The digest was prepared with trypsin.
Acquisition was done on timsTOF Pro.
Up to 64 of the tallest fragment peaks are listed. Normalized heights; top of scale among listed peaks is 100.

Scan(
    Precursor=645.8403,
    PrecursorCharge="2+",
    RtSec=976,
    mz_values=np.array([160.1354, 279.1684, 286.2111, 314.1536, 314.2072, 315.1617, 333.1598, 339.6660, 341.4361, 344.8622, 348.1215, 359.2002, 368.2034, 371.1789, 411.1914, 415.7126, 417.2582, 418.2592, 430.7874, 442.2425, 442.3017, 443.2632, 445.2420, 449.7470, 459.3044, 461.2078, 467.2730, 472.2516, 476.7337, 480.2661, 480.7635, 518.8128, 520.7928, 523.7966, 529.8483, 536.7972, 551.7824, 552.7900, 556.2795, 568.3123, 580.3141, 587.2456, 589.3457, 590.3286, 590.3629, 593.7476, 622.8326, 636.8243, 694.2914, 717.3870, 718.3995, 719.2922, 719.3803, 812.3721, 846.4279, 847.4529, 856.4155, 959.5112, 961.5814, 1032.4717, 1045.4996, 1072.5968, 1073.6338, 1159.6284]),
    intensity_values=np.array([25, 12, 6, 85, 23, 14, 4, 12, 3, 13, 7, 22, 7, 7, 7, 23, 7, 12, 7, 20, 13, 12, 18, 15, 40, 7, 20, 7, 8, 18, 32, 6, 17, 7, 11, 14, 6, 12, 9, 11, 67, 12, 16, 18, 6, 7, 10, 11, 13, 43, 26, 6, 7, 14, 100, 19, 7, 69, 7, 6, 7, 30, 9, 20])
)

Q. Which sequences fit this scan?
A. {"MSLIEEEGVKR": "99%"}

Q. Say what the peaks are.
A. y7 at 846.4279, b3-H2O at 314.1536, y8 at 959.5112, y10++ at 580.3141, y6 at 717.3870, y4 at 459.3044, y9 at 1072.5968, int(SLI) at 314.2072, y6++ at 359.2002, y10 at 1159.6284, y8++ at 480.2661, b4 at 445.2420, y9++ at 536.7972, precursor-H2O++ at 636.8243, b5-H2O at 556.2795

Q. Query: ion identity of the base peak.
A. Ion: y7. m/z: 846.4279. Corresponds to the last 7 residues (EEEGVKR), charge 1+.

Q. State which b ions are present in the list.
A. b4.

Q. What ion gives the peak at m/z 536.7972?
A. The peak at m/z 536.7972 is assigned to y9++, which represents the last 9 residues (LIEEEGVKR), charge 2+.